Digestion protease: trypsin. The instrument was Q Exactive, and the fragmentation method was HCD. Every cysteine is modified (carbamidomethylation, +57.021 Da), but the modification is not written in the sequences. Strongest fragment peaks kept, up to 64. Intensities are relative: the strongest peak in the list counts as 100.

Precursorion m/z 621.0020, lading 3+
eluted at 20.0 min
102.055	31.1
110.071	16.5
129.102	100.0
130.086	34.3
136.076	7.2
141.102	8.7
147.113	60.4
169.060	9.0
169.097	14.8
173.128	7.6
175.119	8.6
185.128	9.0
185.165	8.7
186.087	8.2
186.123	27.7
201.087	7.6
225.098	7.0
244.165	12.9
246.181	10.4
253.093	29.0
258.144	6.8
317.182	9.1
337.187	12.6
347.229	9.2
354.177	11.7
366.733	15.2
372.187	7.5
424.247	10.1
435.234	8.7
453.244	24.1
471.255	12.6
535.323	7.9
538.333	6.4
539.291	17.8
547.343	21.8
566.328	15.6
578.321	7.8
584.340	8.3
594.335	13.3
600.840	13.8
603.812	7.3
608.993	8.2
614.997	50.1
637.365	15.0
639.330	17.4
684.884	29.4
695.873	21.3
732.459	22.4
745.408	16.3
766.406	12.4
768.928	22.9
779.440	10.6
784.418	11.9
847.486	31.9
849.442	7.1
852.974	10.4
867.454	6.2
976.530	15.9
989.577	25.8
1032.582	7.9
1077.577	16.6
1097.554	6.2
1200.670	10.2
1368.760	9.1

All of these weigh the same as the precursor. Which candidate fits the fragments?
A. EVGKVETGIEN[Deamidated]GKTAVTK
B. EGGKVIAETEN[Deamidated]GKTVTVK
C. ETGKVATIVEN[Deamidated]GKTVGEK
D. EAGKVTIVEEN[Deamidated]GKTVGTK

Result: B, EGGKVIAETEN[Deamidated]GKTVTVK.

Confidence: 99%
Interpreted peaks: 102.055 a(1) | 129.102 y(1)-H2O | 130.086 y(1)-NH3 | 147.113 y(1) | 169.060 b(2)-H2O | 185.128 int. IA | 186.123 int. GK | 201.087 int. AE | 246.181 y(2) | 347.229 y(3) | 354.177 b(4)-H2O | 366.733 y(7)++ | 372.187 b(4) | 424.247 y(8)++ | 453.244 b(5)-H2O | 471.255 b(5) | 539.291 y(10)++ | 547.343 y(5) | 566.328 b(6)-H2O | 584.340 b(6) | 603.812 y(11)++ | 614.997 parent-H2O+++ | 637.365 b(7)-H2O | 639.330 y(12)++ | 695.873 y(13)++ | 732.459 y(7) | 745.408 y(14)++ | 766.406 b(8)-H2O | 784.418 b(8) | 847.486 y(8) | 867.454 b(9)-H2O | 976.530 y(9) | 1077.577 y(10)